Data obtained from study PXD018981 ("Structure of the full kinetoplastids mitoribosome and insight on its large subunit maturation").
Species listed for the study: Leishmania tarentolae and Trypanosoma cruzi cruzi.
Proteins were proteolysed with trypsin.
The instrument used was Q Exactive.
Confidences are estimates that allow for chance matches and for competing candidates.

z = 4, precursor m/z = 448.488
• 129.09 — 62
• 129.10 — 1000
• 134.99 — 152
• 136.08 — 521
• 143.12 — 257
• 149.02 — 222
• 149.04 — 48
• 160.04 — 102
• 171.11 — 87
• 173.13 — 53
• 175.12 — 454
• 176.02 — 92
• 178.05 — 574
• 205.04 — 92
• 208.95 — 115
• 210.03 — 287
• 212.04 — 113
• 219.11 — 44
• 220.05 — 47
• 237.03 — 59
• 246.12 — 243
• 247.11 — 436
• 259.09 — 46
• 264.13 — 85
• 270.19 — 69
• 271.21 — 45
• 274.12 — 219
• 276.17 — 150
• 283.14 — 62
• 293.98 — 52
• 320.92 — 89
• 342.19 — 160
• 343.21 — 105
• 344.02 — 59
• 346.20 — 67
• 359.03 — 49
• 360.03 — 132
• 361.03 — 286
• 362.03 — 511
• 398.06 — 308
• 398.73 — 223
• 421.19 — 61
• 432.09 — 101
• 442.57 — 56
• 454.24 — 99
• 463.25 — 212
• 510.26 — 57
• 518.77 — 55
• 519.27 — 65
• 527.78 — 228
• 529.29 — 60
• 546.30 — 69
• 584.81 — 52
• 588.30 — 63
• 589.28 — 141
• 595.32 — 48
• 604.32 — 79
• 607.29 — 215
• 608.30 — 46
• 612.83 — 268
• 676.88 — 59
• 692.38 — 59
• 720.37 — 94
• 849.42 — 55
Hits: {"QYFKGLEELHQSRR": 0.99}
Modifications: none
Theoretical neutral mass: 1789.9224 Da
Backbone bonds with an ion: 7 of 13
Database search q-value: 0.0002
Protein: Mitochondrial ribosomal protein S18 (LtaPh_3623400, A0A640KWC9)
Position in protein: 225-238
Residues the ladder does not order: Q1-F3, G5-L6, H10-R13
Assigned peaks: imm Y = 136.08 | y1 = 175.12 | y10²⁺ = 612.83 | y8²⁺ = 527.78 | y6²⁺ = 398.73 | b2-H2O = 274.12 | b5-NH3 = 607.29 | y7²⁺ = 463.25 | y5²⁺ = 342.19 | y7-H2O²⁺ = 454.24 | b6-NH3 = 720.37 | a2 = 264.13 | y10-NH3²⁺ = 604.32 | y8-H2O²⁺ isotope = 519.27 | b3-H2O = 421.19 | y4-NH3 = 529.29 | y11²⁺ = 676.88 | y8-H2O²⁺ = 518.77